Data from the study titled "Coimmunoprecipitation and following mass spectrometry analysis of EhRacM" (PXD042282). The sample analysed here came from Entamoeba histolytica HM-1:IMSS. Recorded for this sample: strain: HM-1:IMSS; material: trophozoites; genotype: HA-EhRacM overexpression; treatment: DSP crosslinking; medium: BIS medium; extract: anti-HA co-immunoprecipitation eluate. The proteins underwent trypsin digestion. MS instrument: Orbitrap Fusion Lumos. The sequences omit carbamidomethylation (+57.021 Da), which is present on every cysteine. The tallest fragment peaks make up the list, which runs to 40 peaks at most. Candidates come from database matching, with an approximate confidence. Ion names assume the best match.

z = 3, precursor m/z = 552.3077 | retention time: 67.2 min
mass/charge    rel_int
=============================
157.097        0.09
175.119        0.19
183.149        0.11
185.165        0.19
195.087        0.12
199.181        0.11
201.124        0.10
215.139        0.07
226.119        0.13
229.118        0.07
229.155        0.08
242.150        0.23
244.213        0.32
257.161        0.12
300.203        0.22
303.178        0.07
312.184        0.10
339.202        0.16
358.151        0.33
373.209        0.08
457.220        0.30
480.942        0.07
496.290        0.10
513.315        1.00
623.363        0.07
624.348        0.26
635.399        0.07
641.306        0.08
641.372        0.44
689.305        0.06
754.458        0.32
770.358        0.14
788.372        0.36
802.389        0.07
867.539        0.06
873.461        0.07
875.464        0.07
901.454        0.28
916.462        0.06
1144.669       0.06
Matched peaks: y1 (175.12), y2 (303.18), y4 (513.32), y4²⁺ (257.16), y5 (641.37), y6 (754.46), y7 (867.54), b2 (195.09), b3 (358.15), b4 (457.22), b6 (641.31), b7 (788.37), b8 (901.45), y4-NH3 (496.29), y5-NH3 (624.35), b7-H2O (770.36), a8 (873.46), int(QP) (226.12), int(IQ) (242.15), int(IQP) (339.20)
Ranked matches:
1) GHYVPSFLIQPIQR (99%)
Molecular formula: C78H119N21O19
Monoisotopic mass: 1653.8991 Da
Bonds covered: 10 of 13
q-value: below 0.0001
Protein: Guanine nucleotide exchange factor, putative (EHI_182740, C4LV55)
Protein positions: 537-550
Protein's organism: Entamoeba histolytica
Stretches of unproven order: G1-H2, P5-S6, P11-I12